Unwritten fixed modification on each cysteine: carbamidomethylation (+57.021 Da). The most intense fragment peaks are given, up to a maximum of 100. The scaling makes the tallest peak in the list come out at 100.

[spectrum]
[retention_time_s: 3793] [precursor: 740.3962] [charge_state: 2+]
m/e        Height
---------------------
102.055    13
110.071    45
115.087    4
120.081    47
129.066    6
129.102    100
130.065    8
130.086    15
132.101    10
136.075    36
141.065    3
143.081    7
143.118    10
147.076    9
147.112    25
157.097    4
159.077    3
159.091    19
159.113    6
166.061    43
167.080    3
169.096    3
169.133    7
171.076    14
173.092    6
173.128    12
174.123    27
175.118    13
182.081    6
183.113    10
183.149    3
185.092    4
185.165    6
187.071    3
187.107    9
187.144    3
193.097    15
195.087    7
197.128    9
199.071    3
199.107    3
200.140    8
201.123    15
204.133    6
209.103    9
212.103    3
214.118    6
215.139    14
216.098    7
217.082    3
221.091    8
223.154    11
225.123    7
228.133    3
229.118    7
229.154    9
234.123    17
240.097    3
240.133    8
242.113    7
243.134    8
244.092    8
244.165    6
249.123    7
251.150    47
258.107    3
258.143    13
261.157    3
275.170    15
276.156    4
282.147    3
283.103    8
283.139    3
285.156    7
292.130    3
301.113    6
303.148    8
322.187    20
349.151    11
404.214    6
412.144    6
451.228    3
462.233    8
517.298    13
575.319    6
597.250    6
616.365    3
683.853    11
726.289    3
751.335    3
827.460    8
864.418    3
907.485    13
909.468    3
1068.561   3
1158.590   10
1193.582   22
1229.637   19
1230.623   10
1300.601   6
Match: IHAENGELVLEGAK (0.99)
Calculated mass: 1478.7729 Da
Precursor error: +3.3 ppm
Bond coverage: 10 of 13
Neutral mass: 1478.778 Da
Ions assigned:
102.055,Imm-E
110.071,Imm-H
129.102,y1-18
130.086,y1-17
147.112,y1
200.140,y2-18
201.123,y2-17
223.154,a2
240.097,int. EGA-18
251.150,b2
258.107,int. EGA
258.143,y3-17
275.170,y3
283.103,int. ENG-18
301.113,int. ENG
322.187,b3
404.214,y4
451.228,b4
517.298,y5
616.365,y6
683.853,y13^2
751.335,b7
864.418,b8
1158.590,y11
1229.637,y12

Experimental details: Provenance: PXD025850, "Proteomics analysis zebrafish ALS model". Source species: Danio rerio. Proteomics of 6 day old zebrafish larvae comparing a stable C9orf72 knockdown line (C9-miR, synthetic miRNA) with wild-type siblings. The study asks how reduced C9orf72 function alters the larval proteome in an ALS/FTD model. Recorded for this sample: material: whole larvae; time: 6 days post fertilization. enzyme=trypsin. Analysis was carried out on Q Exactive.